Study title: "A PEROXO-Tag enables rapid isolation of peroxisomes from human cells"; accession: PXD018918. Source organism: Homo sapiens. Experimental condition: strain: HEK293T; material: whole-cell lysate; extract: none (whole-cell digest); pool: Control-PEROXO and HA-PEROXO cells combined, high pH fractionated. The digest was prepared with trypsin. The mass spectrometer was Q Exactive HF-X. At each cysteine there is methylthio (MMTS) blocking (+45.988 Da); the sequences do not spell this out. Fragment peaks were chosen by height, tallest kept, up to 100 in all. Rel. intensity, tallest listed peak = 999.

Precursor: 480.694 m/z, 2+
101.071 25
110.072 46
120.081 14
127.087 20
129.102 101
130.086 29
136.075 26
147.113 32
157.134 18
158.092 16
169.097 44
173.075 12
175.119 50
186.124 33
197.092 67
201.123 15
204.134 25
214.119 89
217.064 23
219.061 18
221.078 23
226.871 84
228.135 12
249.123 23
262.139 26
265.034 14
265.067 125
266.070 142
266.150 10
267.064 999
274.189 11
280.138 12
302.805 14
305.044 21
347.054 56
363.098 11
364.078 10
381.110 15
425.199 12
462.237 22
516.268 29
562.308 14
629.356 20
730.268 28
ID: VCDATYDK
Assignment confidence: 0.90
Calculated monoisotopic mass: 959.3729 Da; Bonds covered: 3 of 7; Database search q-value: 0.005; Protein match: Protein tyrosine phosphatase type IVA 2 (PTP4A2, Q12974); Residues: 45-52; Taxon: Homo sapiens; Observed mass: 959.373 Da; Residues whose order the peaks leave open: V1-T5
Peaks accounted for: 147.113 y1 | 262.139 y2 | 425.199 y3 | 129.102 y1-H2O | 130.086 y1-NH3 | 221.078 a2 | 136.075 imm. Y